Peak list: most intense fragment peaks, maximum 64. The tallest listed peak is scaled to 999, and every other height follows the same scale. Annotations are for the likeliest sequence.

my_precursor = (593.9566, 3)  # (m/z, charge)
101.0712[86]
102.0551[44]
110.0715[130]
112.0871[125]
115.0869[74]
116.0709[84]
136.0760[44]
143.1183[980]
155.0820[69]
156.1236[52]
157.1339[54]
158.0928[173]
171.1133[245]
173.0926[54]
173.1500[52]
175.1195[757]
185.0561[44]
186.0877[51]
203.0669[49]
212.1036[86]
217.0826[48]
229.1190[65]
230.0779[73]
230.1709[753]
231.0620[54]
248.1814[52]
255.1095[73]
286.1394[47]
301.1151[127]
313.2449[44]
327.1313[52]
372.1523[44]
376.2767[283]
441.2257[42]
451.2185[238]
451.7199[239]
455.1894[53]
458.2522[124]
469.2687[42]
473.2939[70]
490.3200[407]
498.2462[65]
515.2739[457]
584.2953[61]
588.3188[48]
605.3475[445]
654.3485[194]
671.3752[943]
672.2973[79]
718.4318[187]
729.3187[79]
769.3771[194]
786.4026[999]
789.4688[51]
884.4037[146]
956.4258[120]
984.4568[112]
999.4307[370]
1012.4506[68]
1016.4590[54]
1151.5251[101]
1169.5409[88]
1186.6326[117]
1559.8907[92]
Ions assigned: 376.2767 [y1 +K[+229.1629]], 490.3200 [y2 +N], 605.3475 [y3 +D], 718.4318 [y4 +L], 789.4688 [y5 +A], 186.0877 [b3 +AGG], 301.1151 [b4 +D], 372.1523 [b5 +A], 473.2939 [y2-NH3], 588.3188 [y3-NH3], 455.1894 [b6-H2O], 101.0712 [a2], 158.0928 [a3], 230.1709 [cleaved tag]
Ranked matches:
#1 AGGDATDSSQTALDNK[+229.1629] - secure, 99%
Molecular formula: C68[13C]4H119N20[15N]O31
Error: -0.3 ppm
Share of listed intensity explained: 25%
Bond coverage: 8 of 15
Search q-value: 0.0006
Protein match: CLIP-associating protein 2 (CLASP2, O75122)
Residues: 986-1001
Taxon: Homo sapiens
Precursor neutral mass: 1778.848 Da
Residues the ladder does not order: A1-G3, T6-T11

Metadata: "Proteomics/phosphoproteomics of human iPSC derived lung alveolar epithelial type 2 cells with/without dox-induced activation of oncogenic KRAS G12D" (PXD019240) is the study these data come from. The sample derives from Homo sapiens. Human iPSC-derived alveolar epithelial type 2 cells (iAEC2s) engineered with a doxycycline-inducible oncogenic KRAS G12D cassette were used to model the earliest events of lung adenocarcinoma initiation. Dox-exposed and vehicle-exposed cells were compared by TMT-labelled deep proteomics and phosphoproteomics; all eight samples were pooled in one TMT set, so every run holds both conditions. Recorded for this sample: strain: iPSC line with NKX2-1 GFP and SFTPC tdTomato reporters; material: iPSC-derived alveolar epithelial type 2 cells; genotype: doxycycline-inducible KRAS G12D in AAVS1; extract: whole proteome; tmt mix: doxycycline vs vehicle. Protease used: trypsin. Instrument: Q Exactive HF-X. Peaks come from MaxQuant's processed lists, in which most multiply charged fragments are given as 1+.